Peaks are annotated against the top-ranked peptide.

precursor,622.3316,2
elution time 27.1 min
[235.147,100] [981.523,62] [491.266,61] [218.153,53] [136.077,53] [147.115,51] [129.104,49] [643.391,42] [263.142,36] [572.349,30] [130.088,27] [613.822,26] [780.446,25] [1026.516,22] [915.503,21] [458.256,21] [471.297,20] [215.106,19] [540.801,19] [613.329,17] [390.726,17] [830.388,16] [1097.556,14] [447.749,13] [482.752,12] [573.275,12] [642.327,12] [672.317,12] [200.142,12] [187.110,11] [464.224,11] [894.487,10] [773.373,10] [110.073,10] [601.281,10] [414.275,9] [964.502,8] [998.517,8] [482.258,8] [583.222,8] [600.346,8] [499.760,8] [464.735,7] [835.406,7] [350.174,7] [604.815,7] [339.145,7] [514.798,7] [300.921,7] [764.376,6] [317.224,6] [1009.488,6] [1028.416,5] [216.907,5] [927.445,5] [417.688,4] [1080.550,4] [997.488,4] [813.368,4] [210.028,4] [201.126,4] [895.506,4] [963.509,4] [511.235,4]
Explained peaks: 147.12 = y1, 218.15 = y2, 317.22 = y3, 414.28 = y4, 471.30 = y5, 572.35 = y6, 643.39 = y7, 780.45 = y8, 390.73 = y8++, 894.49 = y9, 447.75 = y9++, 981.52 = y10, 491.27 = y10++, 540.80 = y11++, 263.14 = b2, 350.17 = b3, 601.28 = b5, 672.32 = b6, 773.37 = b7, 830.39 = b8, 927.45 = b9, 464.22 = b9++, 1026.52 = b10, 1097.56 = b11, 129.10 = y1-H2O, 130.09 = y1-NH3, 200.14 = y2-H2O, 201.13 = y2-NH3, 963.51 = y10-H2O, 964.50 = y10-NH3, 482.26 = y10-H2O++, 482.75 = y10-NH3++, 813.37 = b8-NH3, 1009.49 = b10-NH3, 235.15 = a2, 998.52 = a10, 613.33 = precursor-H2O++, 613.82 = precursor-NH3++, 187.11 = int VS, 339.15 = int SNH, 110.07 = Imm-H, 136.08 = Imm-Y
Top candidate: YVSNHATGPVAK (confidence 99%)
PTMs: none; Elemental formula: C55H86N16O17; Cleavages seen: 11 of 11; Residues whose order the peaks leave open: none

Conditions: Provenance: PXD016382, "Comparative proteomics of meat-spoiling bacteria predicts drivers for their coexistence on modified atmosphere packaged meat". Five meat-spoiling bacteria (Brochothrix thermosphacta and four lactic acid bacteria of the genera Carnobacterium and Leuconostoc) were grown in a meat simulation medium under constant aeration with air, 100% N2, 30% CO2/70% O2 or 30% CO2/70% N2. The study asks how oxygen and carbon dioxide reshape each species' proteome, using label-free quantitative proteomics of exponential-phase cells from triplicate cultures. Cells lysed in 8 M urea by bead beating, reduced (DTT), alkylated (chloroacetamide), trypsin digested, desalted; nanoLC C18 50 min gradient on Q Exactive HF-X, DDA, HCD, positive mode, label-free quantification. Recorded for this sample: material: bacterial cells; medium: meat simulation medium; time: exponential growth phase. The proteins underwent trypsin digestion. These are HCD spectra acquired on Q Exactive HF-X.